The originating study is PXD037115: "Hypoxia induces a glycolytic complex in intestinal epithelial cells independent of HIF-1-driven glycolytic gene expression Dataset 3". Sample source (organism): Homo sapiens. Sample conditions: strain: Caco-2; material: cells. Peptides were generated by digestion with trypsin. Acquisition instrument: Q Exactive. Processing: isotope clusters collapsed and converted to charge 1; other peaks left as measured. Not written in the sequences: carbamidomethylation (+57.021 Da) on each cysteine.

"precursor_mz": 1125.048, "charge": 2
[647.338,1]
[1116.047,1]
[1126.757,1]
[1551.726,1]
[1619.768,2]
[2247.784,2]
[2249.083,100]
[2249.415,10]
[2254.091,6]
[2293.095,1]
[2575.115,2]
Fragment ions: 647.338 -> y6; 1116.047 -> parent-H2O++; 2249.083 -> parent
Shortlist:
  GPAGGNQMLEQYDKLQDGSIK - tentative, 60%